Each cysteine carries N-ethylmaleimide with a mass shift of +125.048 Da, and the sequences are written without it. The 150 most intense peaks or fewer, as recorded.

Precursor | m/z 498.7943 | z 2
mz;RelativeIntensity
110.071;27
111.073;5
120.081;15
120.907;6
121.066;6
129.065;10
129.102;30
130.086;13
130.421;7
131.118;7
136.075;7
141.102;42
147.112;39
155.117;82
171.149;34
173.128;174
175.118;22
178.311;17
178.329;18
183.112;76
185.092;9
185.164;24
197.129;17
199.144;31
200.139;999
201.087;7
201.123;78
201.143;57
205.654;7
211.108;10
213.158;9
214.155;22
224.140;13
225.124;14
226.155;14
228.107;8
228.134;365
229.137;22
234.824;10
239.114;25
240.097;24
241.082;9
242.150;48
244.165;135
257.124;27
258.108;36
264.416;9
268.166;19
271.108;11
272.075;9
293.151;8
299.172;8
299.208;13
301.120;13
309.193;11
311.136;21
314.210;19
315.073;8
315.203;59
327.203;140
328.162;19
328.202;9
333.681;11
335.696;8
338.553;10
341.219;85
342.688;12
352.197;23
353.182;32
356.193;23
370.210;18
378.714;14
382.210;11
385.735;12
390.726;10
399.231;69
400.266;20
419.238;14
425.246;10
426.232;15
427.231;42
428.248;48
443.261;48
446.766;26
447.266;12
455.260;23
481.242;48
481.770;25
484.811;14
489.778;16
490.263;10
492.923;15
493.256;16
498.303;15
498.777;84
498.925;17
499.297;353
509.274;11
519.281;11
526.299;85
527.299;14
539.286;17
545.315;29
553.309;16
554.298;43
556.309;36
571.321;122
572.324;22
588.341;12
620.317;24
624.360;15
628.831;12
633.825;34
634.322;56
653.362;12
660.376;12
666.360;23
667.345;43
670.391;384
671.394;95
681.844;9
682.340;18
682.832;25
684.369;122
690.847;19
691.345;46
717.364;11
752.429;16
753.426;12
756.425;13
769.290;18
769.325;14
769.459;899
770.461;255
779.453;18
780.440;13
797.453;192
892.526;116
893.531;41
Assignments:
147.11 y1+
244.17 y2+
315.20 y3+
443.26 y4+
571.32 y5+
670.39 y6+
335.70 y6++
769.46 y7+
228.13 b2+
327.20 b3+
129.10 y1-H2O+
130.09 y1-NH3+
226.16 y2-H2O+
426.23 y4-NH3+
554.30 y5-NH3+
653.36 y6-NH3+
752.43 y7-NH3+
211.11 b2-NH3+
309.19 b3-H2O+
200.14 a2+
299.21 a3+
171.15 internal-VV-CO
185.16 internal-IV-CO
199.14 internal-VV
213.16 internal-IV
257.12 internal-QQ
328.16 internal-QQA
356.19 internal-VQQ
427.23 internal-VQQA
455.26 internal-VVQQ
201.14 a2+ iso1
229.14 b2+ iso1
572.32 y5+ iso1
671.39 y6+ iso1
753.43 y7-NH3+ iso1
770.46 y7+ iso1
Possible peptides: {"NIVVQQAPK": "high"}
Mods: none; Formula: C44H77N13O13; Calculated monoisotopic mass: 995.5764 Da; Matched intensity: 56%; Bond coverage: 7 of 8; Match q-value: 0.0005; Order taken from the database: N1-I2

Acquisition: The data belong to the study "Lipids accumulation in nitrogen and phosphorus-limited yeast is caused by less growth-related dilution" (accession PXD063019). The study covers Yarrowia lipolytica and Rhodotorula toruloides. Sample details: strain: IFO0880; material: cells; method: label-free data-dependent acquisition, Orbitrap Fusion Lumos. Protein cleavage by trypsin. The method of fragmentation was HCD.